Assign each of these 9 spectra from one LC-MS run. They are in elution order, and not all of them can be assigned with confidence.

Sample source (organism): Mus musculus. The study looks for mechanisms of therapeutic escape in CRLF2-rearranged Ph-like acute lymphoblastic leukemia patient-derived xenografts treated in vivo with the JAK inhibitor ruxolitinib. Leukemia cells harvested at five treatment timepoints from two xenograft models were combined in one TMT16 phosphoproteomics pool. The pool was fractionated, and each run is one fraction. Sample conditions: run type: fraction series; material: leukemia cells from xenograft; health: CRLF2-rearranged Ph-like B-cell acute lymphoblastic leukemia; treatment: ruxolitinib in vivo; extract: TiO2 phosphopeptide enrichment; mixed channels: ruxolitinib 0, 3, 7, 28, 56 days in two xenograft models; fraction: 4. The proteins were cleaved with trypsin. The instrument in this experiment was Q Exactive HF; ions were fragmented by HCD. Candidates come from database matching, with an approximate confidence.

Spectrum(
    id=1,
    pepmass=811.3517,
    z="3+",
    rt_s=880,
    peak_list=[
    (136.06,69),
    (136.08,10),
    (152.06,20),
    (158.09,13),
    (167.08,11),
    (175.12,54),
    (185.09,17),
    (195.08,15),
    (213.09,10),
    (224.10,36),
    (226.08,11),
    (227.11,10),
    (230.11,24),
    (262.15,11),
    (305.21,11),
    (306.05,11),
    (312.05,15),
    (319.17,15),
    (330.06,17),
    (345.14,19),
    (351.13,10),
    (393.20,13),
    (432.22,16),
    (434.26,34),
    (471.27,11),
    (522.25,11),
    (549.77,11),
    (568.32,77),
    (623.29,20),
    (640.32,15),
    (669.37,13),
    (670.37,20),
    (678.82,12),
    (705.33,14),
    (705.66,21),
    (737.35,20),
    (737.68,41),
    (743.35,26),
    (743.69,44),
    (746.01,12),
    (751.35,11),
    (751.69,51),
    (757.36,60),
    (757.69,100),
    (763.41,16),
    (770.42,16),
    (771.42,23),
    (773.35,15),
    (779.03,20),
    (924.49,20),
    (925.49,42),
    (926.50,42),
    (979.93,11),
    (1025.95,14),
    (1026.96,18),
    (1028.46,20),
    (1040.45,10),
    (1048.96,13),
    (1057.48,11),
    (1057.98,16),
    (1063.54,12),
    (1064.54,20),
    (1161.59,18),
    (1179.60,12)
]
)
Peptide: (+304.21)-ESRYEEEEEQS(+79.97)RSM(+15.99)SR
ID confidence: unlikely, 30%
Not ruled out: (+304.21)-ESRYEEEEEQSRS(+79.97)M(+15.99)SR - unlikely, 30%; (+304.21)-ES(+79.97)RYEEEEEQSRSM(+15.99)SR - unlikely, 15%; (+304.21)-ESRYEEEEEQSRSM(+15.99)S(+79.97)R - unlikely, 5%; another sequence or form - unlikely, 20%
Positional isomers that this scan does not fully resolve.
Interpreted peaks (best match): 175.12 -> y1+, 262.15 -> y2+, 434.26 -> b1+, 549.77 -> b6++, 678.82 -> b8++, 158.09 -> y1-NH3+, 432.22 -> y4-CH4SO+, 136.08 -> imm. Y, 305.21 -> cleaved tag

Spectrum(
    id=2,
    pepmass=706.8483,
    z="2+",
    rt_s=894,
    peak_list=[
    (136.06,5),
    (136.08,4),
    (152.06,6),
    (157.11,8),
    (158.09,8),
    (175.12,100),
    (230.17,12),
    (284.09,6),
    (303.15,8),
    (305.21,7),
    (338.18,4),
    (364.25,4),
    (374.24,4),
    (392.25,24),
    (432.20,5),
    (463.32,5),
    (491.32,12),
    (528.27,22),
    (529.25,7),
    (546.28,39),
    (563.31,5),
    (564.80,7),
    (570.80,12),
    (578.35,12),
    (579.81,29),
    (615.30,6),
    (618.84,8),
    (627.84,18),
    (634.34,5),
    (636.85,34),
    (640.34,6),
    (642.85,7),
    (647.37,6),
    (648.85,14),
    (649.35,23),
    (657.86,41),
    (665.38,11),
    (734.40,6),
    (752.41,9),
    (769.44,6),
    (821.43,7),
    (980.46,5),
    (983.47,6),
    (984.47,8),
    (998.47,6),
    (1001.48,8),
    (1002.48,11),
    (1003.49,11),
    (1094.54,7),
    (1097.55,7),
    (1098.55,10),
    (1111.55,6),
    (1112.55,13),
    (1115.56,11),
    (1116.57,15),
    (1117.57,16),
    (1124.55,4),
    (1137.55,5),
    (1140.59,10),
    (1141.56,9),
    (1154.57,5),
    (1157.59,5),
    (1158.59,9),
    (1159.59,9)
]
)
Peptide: (+304.21)-SVSSSS(+79.97)YRR
ID confidence: probable, 95%
Elemental formula: C49[13C]7H95N16[15N]2O22P | Precursor mass error: +2.8 ppm | Share of listed intensity explained: 38% | Cleavages seen: 6 of 8 | Species: Mus musculus
Interpreted peaks: 175.12 -> y1+, 392.25 -> b1+, 491.32 -> b2+, 578.35 -> b3+, 665.38 -> b4+, 752.41 -> b5+, 157.11 -> y1-H2O+, 158.09 -> y1-NH3+, 563.31 -> y4-H3PO4+, 647.37 -> b4-H2O+, 734.40 -> b5-H2O+, 821.43 -> b6-H3PO4+, 1140.59 -> b8-H3PO4+, 570.80 -> b8-H3PO4++, 364.25 -> a1+, 463.32 -> a2+, 657.86 -> p-H3PO4++, 136.08 -> imm. Y, 305.21 -> cleaved tag

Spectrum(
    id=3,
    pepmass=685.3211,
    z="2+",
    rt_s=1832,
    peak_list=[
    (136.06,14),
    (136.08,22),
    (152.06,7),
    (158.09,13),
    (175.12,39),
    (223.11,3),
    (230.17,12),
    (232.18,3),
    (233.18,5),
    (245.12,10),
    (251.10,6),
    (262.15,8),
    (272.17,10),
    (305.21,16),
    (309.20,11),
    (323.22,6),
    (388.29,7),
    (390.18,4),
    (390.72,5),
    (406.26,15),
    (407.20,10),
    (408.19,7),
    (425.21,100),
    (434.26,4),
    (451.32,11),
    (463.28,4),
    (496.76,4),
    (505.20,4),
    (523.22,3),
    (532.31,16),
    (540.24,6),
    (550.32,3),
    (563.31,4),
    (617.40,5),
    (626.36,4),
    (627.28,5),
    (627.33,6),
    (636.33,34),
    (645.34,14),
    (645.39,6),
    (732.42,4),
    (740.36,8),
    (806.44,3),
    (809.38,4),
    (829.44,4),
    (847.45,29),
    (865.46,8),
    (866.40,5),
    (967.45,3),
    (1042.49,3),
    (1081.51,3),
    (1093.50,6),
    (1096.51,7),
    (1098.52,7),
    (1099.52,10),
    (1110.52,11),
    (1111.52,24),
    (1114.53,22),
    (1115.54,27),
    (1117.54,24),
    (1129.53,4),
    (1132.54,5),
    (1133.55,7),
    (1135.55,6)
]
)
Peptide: (+304.21)-TGS(+79.97)LSDYSR
ID confidence: confident, 99%
Elemental formula: C48[13C]7H90N13[15N]2O23P | Precursor mass error: +2.1 ppm | Share of listed intensity explained: 53% | Cleavages seen: 8 of 8 | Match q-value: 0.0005 | Species: Mus musculus
Interpreted peaks: 175.12 -> y1+, 262.15 -> y2+, 425.21 -> y3+, 540.24 -> y4+, 627.28 -> y5+, 740.36 -> y6+, 406.26 -> b1+, 463.28 -> b2+, 158.09 -> y1-NH3+, 245.12 -> y2-NH3+, 407.20 -> y3-H2O+, 408.19 -> y3-NH3+, 523.22 -> y4-NH3+, 809.38 -> y7-H3PO4+, 866.40 -> y8-H3PO4+, 532.31 -> b3-H3PO4+, 645.39 -> b4-H3PO4+, 732.42 -> b5-H3PO4+, 847.45 -> b6-H3PO4+, 636.33 -> p-H3PO4++, 223.11 -> internal YS-CO, 251.10 -> internal YS, 136.08 -> imm. Y, 305.21 -> cleaved tag

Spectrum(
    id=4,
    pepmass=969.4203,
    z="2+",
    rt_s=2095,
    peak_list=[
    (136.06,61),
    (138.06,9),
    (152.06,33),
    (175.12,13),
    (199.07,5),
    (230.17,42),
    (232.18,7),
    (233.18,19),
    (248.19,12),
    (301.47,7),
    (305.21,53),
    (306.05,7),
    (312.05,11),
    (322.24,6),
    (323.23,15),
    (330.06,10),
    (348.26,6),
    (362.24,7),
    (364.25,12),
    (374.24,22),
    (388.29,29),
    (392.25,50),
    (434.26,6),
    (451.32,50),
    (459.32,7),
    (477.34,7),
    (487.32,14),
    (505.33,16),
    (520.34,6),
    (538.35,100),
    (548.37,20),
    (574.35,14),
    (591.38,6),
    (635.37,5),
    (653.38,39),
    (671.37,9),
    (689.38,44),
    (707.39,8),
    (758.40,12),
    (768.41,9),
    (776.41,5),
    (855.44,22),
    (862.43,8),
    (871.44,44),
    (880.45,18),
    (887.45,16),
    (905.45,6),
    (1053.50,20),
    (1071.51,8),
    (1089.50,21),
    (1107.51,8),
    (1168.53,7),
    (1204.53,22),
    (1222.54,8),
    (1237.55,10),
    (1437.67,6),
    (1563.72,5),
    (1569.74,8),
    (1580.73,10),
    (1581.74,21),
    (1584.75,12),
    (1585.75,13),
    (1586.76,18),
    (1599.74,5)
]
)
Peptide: (+304.21)-SLS(+79.97)DSES(+79.97)DDSK(+304.21)
ID confidence: probable, 85%
Not ruled out: (+304.21)-SLS(+79.97)DS(+79.97)ESDDSK(+304.21) - unlikely, 15%
Positional isomers that this scan does not fully resolve.
Elemental formula: C60[13C]14H124N14[15N]4O37P2 | Precursor mass error: +3.1 ppm | Share of listed intensity explained: 40% | Cleavages seen: 6 of 10 | Species: Mus musculus
Interpreted peaks (best match): 451.32 -> y1+, 538.35 -> y2+, 653.38 -> y3+, 768.41 -> y4+, 392.25 -> b1+, 505.33 -> b2+, 520.34 -> y2-H2O+, 635.37 -> y3-H2O+, 1053.50 -> y7-H3PO4+, 1168.53 -> y8-H3PO4+, 487.32 -> b2-H2O+, 574.35 -> b3-H3PO4+, 689.38 -> b4-H3PO4+, 776.41 -> b5-H3PO4+, 905.45 -> b6-H3PO4+, 364.25 -> a1+, 477.34 -> a2+, 305.21 -> cleaved tag

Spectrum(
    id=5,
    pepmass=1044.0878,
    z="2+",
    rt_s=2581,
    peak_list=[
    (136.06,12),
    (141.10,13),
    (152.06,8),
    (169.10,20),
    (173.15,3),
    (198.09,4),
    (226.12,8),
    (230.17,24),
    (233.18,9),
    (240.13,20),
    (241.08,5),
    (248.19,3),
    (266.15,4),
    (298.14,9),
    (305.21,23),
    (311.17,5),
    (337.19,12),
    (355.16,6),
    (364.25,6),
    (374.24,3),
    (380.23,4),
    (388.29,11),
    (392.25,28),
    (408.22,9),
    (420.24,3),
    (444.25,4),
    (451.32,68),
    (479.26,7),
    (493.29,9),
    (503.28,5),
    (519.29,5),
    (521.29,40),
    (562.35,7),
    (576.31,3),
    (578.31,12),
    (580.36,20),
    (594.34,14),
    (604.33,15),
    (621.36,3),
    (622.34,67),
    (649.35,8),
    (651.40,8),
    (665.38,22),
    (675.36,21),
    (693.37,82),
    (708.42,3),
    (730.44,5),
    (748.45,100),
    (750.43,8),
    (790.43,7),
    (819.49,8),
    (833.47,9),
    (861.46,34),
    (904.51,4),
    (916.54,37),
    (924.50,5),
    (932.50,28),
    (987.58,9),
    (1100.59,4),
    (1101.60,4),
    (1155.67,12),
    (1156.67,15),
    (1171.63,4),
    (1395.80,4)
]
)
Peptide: (+304.21)-SETAPAAPAAPAPAEK(+304.21)
ID confidence: confident, 99%
Elemental formula: C80[13C]14H153N19[15N]4O29 | Precursor mass error: +2.6 ppm | Share of listed intensity explained: 84% | Cleavages seen: 14 of 15 | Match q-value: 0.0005 | Species: Mus musculus
Interpreted peaks: 451.32 -> y1+, 580.36 -> y2+, 651.40 -> y3+, 748.45 -> y4+, 819.49 -> y5+, 916.54 -> y6+, 987.58 -> y7+, 1155.67 -> y9+, 392.25 -> b1+, 521.29 -> b2+, 622.34 -> b3+, 693.37 -> b4+, 790.43 -> b5+, 861.46 -> b6+, 932.50 -> b7+, 1100.59 -> b9+, 1171.63 -> b10+, 562.35 -> y2-H2O+, 730.44 -> y4-H2O+, 503.28 -> b2-H2O+, 604.33 -> b3-H2O+, 675.36 -> b4-H2O+, 364.25 -> a1+, 493.29 -> a2+, 594.34 -> a3+, 665.38 -> a4+, 833.47 -> a6+, 904.51 -> a7+, 141.10 -> internal AP-CO, 169.10 -> internal AP, 240.13 -> internal APA, 266.15 -> internal PAP, 298.14 -> internal PAE, 311.17 -> internal APAA, 337.19 -> internal PAAP, 408.22 -> internal PAAPA, 479.26 -> internal PAAPAA, 305.21 -> cleaved tag, 1101.60 -> b9+ iso1, 1156.67 -> y9+ iso1

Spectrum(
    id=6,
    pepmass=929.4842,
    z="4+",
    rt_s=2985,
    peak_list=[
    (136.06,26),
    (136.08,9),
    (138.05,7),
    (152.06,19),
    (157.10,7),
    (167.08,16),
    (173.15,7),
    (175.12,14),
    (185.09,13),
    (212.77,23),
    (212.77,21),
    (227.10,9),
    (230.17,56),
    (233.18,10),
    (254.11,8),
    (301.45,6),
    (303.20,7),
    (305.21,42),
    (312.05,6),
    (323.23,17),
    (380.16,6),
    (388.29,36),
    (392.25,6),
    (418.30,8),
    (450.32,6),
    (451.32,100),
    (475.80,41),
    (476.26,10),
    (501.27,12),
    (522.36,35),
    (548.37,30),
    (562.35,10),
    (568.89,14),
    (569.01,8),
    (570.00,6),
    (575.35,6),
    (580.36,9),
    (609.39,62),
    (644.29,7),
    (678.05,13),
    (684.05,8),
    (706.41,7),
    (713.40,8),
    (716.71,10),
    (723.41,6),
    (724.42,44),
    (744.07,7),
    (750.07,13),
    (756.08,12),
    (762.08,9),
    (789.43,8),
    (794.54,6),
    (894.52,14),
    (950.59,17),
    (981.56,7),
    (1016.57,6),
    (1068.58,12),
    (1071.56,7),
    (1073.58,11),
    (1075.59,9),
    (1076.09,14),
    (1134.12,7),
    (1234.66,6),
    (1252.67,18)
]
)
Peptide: (+304.21)-GK(+304.21)SS(+79.97)PK(+304.21)ENPDDSEVPSSSGIDSAK(+304.21)
ID confidence: likely, 65%
Not ruled out: (+304.21)-GK(+304.21)S(+79.97)SPK(+304.21)ENPDDSEVPSSSGIDSAK(+304.21) - unlikely, 20%; another sequence or form - unlikely, 15%
Positional isomers that this scan does not fully resolve.
Species: Mus musculus
Interpreted peaks (best match): 451.32 -> y1+, 522.36 -> y2+, 609.39 -> y3+, 724.42 -> y4+, 894.52 -> y6+, 981.56 -> y7+, 1068.58 -> y8+, 1252.67 -> y10+, 794.54 -> b2+, 716.71 -> b11+++, 706.41 -> y4-H2O+, 1234.66 -> y10-H2O+, 950.59 -> b4-H3PO4+, 475.80 -> b4-H3PO4++, 305.21 -> cleaved tag

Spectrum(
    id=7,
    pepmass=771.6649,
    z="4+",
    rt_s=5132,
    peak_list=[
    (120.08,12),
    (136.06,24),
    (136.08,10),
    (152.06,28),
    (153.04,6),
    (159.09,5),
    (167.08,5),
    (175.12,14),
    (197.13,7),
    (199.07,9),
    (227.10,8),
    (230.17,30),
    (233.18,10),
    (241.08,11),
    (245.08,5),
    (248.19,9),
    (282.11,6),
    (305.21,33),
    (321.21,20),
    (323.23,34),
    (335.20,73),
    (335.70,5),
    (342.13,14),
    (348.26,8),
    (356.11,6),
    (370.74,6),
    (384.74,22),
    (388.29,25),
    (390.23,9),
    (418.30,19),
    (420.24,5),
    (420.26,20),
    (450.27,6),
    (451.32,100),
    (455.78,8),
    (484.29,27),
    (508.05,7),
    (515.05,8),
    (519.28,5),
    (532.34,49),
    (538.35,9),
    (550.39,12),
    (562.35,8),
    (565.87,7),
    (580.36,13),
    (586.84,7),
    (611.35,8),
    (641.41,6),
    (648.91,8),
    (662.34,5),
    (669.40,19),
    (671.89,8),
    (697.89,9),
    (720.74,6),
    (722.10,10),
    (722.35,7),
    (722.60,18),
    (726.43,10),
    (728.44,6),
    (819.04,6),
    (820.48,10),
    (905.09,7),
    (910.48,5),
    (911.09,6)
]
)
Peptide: (+304.21)-LNHVAAGLVS(+79.97)PSLK(+304.21)S(+79.97)DTSSK(+304.21)
ID confidence: probable, 90%
Not ruled out: (+304.21)-LNHVAAGLVSPS(+79.97)LK(+304.21)S(+79.97)DTSSK(+304.21) - unlikely, 5%
Positional isomers that this scan does not fully resolve.
Elemental formula: C110[13C]21H224N28[15N]6O45P2 | Precursor mass error: +0.6 ppm | Share of listed intensity explained: 46% | Cleavages seen: 10 of 19 | Species: Mus musculus
Interpreted peaks (best match): 451.32 -> y1+, 538.35 -> y2+, 726.43 -> y4+, 418.30 -> b1+, 532.34 -> b2+, 669.40 -> b3+, 335.20 -> b3++, 384.74 -> b4++, 420.26 -> b5++, 455.78 -> b6++, 484.29 -> b7++, 910.48 -> y6-H3PO4+, 671.89 -> y7-H3PO4++, 728.44 -> y8-H3PO4++, 820.48 -> y10-H3PO4++, 641.41 -> a3+, 305.21 -> cleaved tag

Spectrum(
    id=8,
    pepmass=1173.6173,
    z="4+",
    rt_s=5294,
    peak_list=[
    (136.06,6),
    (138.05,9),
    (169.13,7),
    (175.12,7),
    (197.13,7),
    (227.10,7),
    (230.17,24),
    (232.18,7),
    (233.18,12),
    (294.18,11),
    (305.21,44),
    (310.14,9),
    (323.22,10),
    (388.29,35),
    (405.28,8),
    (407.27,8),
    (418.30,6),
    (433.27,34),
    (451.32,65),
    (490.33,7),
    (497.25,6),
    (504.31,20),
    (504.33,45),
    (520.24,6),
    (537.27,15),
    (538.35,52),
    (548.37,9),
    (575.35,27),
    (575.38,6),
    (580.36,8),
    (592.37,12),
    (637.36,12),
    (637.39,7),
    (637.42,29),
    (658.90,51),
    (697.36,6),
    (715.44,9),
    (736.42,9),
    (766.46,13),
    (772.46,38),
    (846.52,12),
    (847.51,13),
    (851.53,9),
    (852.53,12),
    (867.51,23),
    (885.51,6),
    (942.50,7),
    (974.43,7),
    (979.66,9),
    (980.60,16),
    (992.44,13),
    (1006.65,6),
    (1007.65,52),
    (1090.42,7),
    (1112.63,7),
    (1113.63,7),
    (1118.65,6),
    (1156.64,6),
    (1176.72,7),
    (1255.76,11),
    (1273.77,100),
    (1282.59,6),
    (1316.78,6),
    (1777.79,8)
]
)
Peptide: (+304.21)-QAAK(+304.21)PPDLNPETEESIPSRSS(+79.97)PEGPDPPVLTEVSK(+304.21)
ID confidence: possible, 45%
Not ruled out: (+304.21)-QAAK(+304.21)PPDLNPETEES(+79.97)IPSRSSPEGPDPPVLTEVSK(+304.21) - unlikely, 15%; (+304.21)-QAAK(+304.21)PPDLNPETEESIPSRS(+79.97)SPEGPDPPVLTEVSK(+304.21) - unlikely, 10%; (+304.21)-QAAK(+304.21)PPDLNPETEESIPS(+79.97)RSSPEGPDPPVLTEVSK(+304.21) - unlikely, 10%; another sequence or form - unlikely, 20%
Positional isomers that this scan does not fully resolve.
Species: Mus musculus
Interpreted peaks (best match): 451.32 -> y1+, 538.35 -> y2+, 637.42 -> y3+, 766.46 -> y4+, 867.51 -> y5+, 980.60 -> y6+, 1176.72 -> y8+, 1273.77 -> y9+, 637.39 -> y9++, 433.27 -> b1+, 504.31 -> b2+, 575.35 -> b3+, 1007.65 -> b4+, 504.33 -> b4++, 1316.78 -> b7+, 658.90 -> b7++, 715.44 -> b8++, 772.46 -> b9++, 885.51 -> b11++, 1255.76 -> y9-H2O+, 592.37 -> b6-H2O++, 405.28 -> a1+, 979.66 -> a4+, 169.13 -> internal PV-CO, 197.13 -> internal PV, 227.10 -> internal PE, 294.18 -> internal PPV, 310.14 -> internal PPD, 407.27 -> internal PPVL, 537.27 -> internal PPDLN, 575.38 -> internal AAK(+304.21), 637.36 -> internal PPVLTE, 305.21 -> cleaved tag

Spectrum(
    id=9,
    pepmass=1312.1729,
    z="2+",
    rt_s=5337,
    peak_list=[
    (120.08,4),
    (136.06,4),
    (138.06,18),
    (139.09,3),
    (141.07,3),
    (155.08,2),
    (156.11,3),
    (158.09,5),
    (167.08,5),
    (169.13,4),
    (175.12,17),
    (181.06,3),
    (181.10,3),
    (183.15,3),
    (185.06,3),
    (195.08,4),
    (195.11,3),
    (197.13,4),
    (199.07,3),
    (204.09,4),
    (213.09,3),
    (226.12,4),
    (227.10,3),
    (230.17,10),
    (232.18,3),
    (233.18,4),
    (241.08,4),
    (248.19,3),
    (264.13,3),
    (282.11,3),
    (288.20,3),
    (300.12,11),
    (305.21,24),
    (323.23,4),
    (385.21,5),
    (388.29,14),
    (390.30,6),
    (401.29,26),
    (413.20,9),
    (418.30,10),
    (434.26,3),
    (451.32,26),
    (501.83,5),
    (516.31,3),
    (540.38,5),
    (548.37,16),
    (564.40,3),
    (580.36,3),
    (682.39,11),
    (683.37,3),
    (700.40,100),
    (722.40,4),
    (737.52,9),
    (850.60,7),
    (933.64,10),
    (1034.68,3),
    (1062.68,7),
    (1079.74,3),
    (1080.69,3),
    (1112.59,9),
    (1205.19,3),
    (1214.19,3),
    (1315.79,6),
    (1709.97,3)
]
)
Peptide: (+304.21)-IK(+304.21)TEPS(+79.97)S(+79.97)PLSDPSDIIR
ID confidence: likely, 75%
Not ruled out: (+304.21)-IK(+304.21)T(+79.97)EPSS(+79.97)PLSDPSDIIR - unlikely, 20%; (+304.21)-IK(+304.21)T(+79.97)EPS(+79.97)SPLSDPSDIIR - unlikely, 5%
Positional isomers that this scan does not fully resolve.
Species: Mus musculus
Interpreted peaks (best match): 175.12 -> y1+, 288.20 -> y2+, 401.29 -> y3+, 516.31 -> y4+, 700.40 -> y6+, 1112.59 -> y10+, 418.30 -> b1+, 850.60 -> b2+, 1080.69 -> b4+, 158.09 -> y1-NH3+, 682.39 -> y6-H2O+, 683.37 -> y6-NH3+, 933.64 -> b3-H2O+, 1062.68 -> b4-H2O+, 390.30 -> a1+, 213.09 -> internal DP, 227.10 -> internal EP, 282.11 -> internal SDP-H2O, 300.12 -> internal SDP, 413.20 -> internal PLSD, 305.21 -> cleaved tag